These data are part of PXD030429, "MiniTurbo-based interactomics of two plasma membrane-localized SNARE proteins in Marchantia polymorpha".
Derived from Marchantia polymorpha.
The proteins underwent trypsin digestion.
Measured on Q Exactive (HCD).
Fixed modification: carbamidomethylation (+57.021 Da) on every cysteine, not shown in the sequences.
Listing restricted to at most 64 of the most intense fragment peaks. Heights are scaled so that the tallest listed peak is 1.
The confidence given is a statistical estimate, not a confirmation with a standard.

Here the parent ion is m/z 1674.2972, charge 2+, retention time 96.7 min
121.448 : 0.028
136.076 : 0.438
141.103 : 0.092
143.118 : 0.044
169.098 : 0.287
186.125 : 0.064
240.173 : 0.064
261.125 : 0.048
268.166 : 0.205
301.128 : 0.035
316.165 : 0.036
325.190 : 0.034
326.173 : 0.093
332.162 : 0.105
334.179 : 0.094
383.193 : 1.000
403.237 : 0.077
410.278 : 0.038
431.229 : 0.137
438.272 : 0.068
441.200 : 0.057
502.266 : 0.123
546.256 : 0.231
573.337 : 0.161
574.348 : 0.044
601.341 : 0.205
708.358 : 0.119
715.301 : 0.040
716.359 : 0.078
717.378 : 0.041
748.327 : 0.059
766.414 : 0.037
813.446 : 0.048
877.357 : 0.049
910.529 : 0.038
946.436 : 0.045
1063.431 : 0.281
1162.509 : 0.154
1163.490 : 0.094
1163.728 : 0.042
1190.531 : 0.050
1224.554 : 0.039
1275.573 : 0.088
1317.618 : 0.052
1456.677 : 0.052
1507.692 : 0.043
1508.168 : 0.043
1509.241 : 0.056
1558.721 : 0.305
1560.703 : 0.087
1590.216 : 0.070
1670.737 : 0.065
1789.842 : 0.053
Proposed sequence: GIYPAVDPLDSTSTMLQPWIVGEEHYETAQ, 90%
Intensity explained: 65%
Measured neutral mass: 3346.580 Da
Order not shown by the fragments: G1-Y3, P8-Q17, P18-W19, G22-E23, H25-Q30
Explained peaks: 136.076 Imm-Y, 143.118 a2, 268.166 internal PAV, 316.165 b3-H2O, 326.173 internal DPL, 332.162 internal YPA, 334.179 b3, 383.193 internal PAVD, 403.237 a4, 431.229 b4, 441.200 internal DPLD, 502.266 b5, 573.337 a6, 601.341 b6, 716.359 b7, 748.327 y6, 877.357 y7, 1063.431 y9, 1162.509 y10, 1275.573 y11, 1507.692 y27^2, 1558.721 y13, 1789.842 b17